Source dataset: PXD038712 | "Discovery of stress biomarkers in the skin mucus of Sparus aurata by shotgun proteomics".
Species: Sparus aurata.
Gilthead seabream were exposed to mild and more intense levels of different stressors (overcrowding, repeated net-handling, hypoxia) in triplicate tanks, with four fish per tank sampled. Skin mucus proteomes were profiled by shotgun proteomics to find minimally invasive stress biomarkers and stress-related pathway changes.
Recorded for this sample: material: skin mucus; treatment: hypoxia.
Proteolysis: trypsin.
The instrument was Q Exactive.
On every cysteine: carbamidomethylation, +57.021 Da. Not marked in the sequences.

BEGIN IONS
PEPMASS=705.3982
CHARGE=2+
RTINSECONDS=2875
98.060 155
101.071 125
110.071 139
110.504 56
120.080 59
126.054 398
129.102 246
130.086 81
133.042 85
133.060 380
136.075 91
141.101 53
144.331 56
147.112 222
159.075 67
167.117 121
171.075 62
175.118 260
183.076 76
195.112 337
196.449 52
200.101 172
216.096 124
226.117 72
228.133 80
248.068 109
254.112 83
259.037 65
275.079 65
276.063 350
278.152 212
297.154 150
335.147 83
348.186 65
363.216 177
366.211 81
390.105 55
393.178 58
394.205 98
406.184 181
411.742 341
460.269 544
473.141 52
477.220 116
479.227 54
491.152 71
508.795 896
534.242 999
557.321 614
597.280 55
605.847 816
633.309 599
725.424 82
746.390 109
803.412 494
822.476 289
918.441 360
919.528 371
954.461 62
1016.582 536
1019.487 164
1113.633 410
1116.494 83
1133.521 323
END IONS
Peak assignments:
- a2, 101.071
- SA internal, 159.075
- PP-28 internal, 167.117
- y1, 175.118
- PP internal, 195.112
- b3, 200.101
- GAP internal, 226.117
- b4, 297.154
- y7^2, 363.216
- a5, 366.211
- b5, 394.205
- y8^2, 411.742
- y9^2, 460.269
- y10^2, 508.795
- y11^2, 557.321
- y12^2, 605.847
- y7, 725.424
- y8, 822.476
- y9, 919.528
- y10, 1016.582
- y11, 1113.633
Sequences that fit:
1) AGAPPPPPPPSAVVR: very strong, 99%
Mods: none; Calculated monoisotopic mass: 1408.7827 Da; Bonds covered: 7 of 14; Source protein: RNA binding motif protein 4.3 (LOC115589474, A0A671XUQ8); Position in protein: 248-262; Taxon: Sparus aurata; Precursor neutral mass: 1408.782 Da; Residues the ladder does not order: A1-A3, P9-V14
Another precursor seems to contribute: DCNTDGLVGAACR [z=2] - b2 276.063, y2 335.147, b3 390.105, y3 406.184, y4 477.220, b4 491.152, y5 534.242, y6 633.309, y7 746.390, y8 803.412, y9 918.441, y10 1019.487, y11 1133.521